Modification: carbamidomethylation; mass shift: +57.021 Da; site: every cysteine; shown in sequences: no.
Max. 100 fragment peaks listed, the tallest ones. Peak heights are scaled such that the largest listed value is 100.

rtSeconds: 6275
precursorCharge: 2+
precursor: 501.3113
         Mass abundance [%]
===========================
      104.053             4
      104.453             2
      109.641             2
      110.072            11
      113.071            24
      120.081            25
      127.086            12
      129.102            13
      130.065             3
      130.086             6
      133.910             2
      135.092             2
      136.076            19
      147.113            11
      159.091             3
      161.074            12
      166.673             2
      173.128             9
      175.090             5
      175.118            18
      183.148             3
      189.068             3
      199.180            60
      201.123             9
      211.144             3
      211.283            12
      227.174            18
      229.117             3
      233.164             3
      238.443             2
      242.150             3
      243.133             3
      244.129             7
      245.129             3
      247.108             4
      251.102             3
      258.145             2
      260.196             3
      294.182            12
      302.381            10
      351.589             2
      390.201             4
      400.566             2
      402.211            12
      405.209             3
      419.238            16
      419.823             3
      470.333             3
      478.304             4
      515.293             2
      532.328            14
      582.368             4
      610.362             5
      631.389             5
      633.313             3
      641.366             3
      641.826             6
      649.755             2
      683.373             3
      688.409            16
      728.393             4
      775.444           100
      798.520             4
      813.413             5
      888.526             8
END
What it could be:
- LLSGVLPFR (prob. 0.99)
Modifications: none
Elemental formula: C48H80N12O11
Mass error: +1.1 ppm
Explained intensity: 54%
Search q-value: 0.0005
Protein: Nesprin-1 (Syne1, Q6ZWR6)
Protein's organism: Mus musculus
Measured neutral mass: 1000.608 Da
Stretches of unproven order: V5-L6, P7-F8
Assignments: y1+ = 175.118 | y3+ = 419.238 | y5+ = 631.389 | y6+ = 688.409 | y7+ = 775.444 | y8+ = 888.526 | b2+ = 227.174 | y3-NH3+ = 402.211 | y4-NH3+ = 515.293 | a2+ = 199.180 | int(LS-CO) = 173.128 | int(LP-CO) = 183.148 | int(LS) = 201.123 | int(LP) = 211.144 | int(SGV) = 244.129 | int(PF) = 245.129 | int(LSG) = 258.145 | immonium F = 120.081

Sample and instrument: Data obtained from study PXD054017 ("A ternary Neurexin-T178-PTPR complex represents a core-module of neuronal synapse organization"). Species in the dataset: Mus musculus and Rattus norvegicus. The sample: material: brain membrane fraction; treatment: none (input membranes); method: Q Exactive HF-X, HCD top25. The protease used was trypsin. Fragmentation | HCD.